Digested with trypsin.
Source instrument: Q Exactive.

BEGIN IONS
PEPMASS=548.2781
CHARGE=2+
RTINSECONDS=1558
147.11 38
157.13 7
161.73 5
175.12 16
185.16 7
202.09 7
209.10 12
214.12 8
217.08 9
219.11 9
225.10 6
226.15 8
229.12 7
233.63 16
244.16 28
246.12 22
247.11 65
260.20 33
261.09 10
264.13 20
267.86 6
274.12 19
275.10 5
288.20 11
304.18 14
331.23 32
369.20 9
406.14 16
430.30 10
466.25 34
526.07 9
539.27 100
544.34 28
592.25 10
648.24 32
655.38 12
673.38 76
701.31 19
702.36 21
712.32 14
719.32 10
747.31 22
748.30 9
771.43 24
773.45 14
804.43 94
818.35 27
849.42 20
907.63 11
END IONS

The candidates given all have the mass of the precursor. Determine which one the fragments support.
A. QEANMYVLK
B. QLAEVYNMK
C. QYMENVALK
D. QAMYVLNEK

Pick C, QYMENVALK. Matching the b and y ions to the spectrum gives 2 for A, 1 for B, 7 for C and 1 for D.

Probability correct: 0.99
Assignments: 147.11 is y1 | 214.12 is internal-NV | 260.20 is y2 | 261.09 is internal-ME | 264.13 is a2 | 274.12 is b2-H2O | 331.23 is y3 | 406.14 is b3-NH3 | 430.30 is y4 | 539.27 is precursor-H2O++ | 544.34 is y5 | 648.24 is b5-H2O | 655.38 is y6-H2O | 673.38 is y6 | 747.31 is b6-H2O | 748.30 is b6-NH3 | 804.43 is y7 | 818.35 is b7-H2O